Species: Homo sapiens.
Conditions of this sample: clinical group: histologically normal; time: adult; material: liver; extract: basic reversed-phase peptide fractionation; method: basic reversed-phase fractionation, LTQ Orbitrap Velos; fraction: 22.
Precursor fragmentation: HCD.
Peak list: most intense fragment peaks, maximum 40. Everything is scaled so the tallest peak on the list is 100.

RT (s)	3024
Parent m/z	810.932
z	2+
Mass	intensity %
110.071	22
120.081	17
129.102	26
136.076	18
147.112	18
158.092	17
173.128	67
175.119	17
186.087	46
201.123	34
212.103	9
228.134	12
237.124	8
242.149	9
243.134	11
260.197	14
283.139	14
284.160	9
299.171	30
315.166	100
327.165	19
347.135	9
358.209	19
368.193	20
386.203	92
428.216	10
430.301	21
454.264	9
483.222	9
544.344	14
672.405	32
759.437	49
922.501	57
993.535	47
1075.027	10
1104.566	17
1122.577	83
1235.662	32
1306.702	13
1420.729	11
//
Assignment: SINAIEAYSGANGILK
Est. probability: 0.99
PTMs: none
Intensity explained: 85%
Protein match: 3-hydroxyisobutyrate dehydrogenase, mitochondrial (HIBADH, P31937)
Organism: Homo sapiens
Explained peaks: {"315.166": "b(3)", "386.203": "b(4)", "1122.577": "y(11)", "173.128": "a(2)", "922.501": "y(9)", "759.437": "y(8)", "993.535": "y(10)", "186.087": "int. NA", "201.123": "b(2)", "672.405": "y(7)", "1235.662": "y(12)", "299.171": "int. INA", "129.102": "y(1)-H2O", "430.301": "y(4)", "368.193": "b(4)-H2O", "358.209": "a(4)", "147.112": "y(1)", "136.076": "Imm-Y", "1104.566": "y(11)-H2O", "158.092": "int. NA-CO", "260.197": "y(2)", "544.344": "y(5)", "1306.702": "y(13)", "228.134": "int. IN", "243.134": "int. IE", "1420.729": "y(14)", "428.216": "int. NAIE"}